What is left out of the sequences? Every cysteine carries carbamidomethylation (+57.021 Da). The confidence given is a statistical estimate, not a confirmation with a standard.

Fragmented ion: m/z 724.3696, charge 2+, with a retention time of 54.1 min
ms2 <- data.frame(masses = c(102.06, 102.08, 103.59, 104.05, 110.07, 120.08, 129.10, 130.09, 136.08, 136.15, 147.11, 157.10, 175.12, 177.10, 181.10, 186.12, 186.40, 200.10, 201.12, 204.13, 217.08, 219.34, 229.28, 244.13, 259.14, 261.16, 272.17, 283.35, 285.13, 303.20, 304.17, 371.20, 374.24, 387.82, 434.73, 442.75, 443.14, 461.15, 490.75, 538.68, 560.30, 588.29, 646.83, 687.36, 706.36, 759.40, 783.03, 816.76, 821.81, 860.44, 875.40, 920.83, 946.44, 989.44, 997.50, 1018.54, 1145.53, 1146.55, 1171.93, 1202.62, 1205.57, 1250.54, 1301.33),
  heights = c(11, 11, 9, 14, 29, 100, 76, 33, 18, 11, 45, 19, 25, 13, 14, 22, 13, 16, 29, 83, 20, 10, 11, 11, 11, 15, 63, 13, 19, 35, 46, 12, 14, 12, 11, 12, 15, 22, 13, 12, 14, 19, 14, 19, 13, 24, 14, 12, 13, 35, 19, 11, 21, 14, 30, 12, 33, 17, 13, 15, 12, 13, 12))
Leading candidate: GVFFHTDAAQAVGK, 0.99
Modified residues: none
Monoisotopic mass: 1446.7256 Da
Share of listed intensity explained: 55%
Bond coverage: 11 of 13
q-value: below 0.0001
Precursor neutral mass: 1446.725 Da
Residues the ladder does not order: G1-V2, D7-A8
Fragment ions:
147.11 → y1
204.13 → y2
303.20 → y3
374.24 → y4
759.40 → y8
860.44 → y9
997.50 → y10
157.10 → b2
304.17 → b3
588.29 → b5
875.40 → b8
946.44 → b9
1145.53 → b11
130.09 → y1-NH3
186.12 → y2-H2O
129.10 → a2
560.30 → a5
200.10 → int AQ
217.08 → int TD
285.13 → int FH
110.07 → immonium H
120.08 → immonium F

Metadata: The analysed material came from Dicentrarchus labrax. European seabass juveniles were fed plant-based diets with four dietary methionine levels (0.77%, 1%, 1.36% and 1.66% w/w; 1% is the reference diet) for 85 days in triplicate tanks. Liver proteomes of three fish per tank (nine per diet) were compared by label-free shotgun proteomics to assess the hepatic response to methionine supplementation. Sample conditions: material: liver; time: 85 days of feeding. Proteins were digested with trypsin. What were the spectra measured on? Q Exactive.